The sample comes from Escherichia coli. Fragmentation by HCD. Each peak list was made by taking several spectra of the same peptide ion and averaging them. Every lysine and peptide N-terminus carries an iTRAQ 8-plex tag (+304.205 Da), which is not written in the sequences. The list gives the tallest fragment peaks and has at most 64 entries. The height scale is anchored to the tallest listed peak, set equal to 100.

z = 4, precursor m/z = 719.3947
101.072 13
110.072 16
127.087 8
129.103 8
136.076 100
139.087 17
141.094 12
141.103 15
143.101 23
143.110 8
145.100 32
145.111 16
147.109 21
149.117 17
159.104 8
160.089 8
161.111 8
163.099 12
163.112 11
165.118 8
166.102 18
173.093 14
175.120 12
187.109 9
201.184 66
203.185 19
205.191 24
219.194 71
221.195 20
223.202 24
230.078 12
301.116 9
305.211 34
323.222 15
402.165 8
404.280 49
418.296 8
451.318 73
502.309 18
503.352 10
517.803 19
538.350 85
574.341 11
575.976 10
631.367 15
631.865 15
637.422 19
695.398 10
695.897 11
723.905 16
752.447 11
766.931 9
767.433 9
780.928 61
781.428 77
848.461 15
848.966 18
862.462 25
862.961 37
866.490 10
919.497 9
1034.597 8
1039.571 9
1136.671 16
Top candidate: VVYRPDINQGNYLTANDVSK - high, 99%
Calculated mass: 2873.5497 Da; Backbone bonds with an ion: 14 of 19; Stretches of unproven order: Y3-D6, L13-A15
Ions assigned:
101.072 13 immonium Q
110.072 16 none
127.087 8 none
129.103 8 none
136.076 100 immonium Y
139.087 17 none
141.094 12 none
141.103 15 none
143.101 23 none
143.110 8 none
145.100 32 none
145.111 16 none
147.109 21 none
149.117 17 none
159.104 8 none
160.089 8 none
161.111 8 none
163.099 12 none
163.112 11 none
165.118 8 none
166.102 18 none
173.093 14 none
175.120 12 none
187.109 9 none
201.184 66 none
203.185 19 none
205.191 24 none
219.194 71 none
221.195 20 none
223.202 24 none
230.078 12 none
301.116 9 internal AND
305.211 34 cleaved tag
323.222 15 none
402.165 8 internal TAND
404.280 49 b1
418.296 8 none
451.318 73 y1
502.309 18 none
503.352 10 b2
517.803 19 b6²⁺
538.350 85 y2
574.341 11 b7²⁺
575.976 10 none
631.367 15 b8²⁺
631.865 15 b8²⁺ iso1
637.422 19 y3
695.398 10 b9²⁺
695.897 11 b9²⁺ iso1
723.905 16 b10²⁺
752.447 11 y4
766.931 9 none
767.433 9 none
780.928 61 b11²⁺
781.428 77 b11²⁺ iso1
848.461 15 none
848.966 18 none
862.462 25 b12²⁺
862.961 37 b12²⁺ iso1
866.490 10 y5
919.497 9 none
1034.597 8 b6
1039.571 9 none
1136.671 16 none